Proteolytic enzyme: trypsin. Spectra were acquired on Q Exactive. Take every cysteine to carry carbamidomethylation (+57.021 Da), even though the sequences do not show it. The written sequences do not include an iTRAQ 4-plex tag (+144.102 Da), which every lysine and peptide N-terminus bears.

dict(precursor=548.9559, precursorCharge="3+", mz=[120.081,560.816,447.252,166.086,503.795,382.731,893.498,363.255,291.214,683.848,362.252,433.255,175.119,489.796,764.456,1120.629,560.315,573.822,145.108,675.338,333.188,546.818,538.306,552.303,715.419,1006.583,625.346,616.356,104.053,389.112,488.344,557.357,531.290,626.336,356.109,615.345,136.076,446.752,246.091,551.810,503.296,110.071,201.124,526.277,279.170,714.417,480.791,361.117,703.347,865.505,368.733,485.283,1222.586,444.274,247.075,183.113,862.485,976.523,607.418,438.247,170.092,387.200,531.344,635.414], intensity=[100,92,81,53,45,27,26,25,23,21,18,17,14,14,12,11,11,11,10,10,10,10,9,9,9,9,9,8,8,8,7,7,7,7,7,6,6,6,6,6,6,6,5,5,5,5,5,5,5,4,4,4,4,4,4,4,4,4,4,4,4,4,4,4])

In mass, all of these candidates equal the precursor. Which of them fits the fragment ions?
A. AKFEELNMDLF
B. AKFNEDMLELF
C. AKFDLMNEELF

Option A, AKFEELNMDLF.

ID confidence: 0.99
Assigned peaks: 104.053 is immonium M | 120.081 is immonium F | 145.108 is whole tag | 166.086 is y1 | 246.091 is internal NM | 247.075 is internal MD | 279.170 is y2 | 361.117 is internal NMD | 382.731 is b4++ | 438.247 is b5-H2O++ | 447.252 is b5++ | 488.344 is b2 | 503.795 is b6++ | 551.810 is b7-H2O++ | 552.303 is b7-NH3++ | 560.816 is b7++ | 607.418 is a3 | 626.336 is b8++ | 635.414 is b3 | 675.338 is b9-NH3++ | 683.848 is b9++ | 764.456 is b4 | 865.505 is a5 | 893.498 is b5 | 1006.583 is b6 | 1120.629 is b7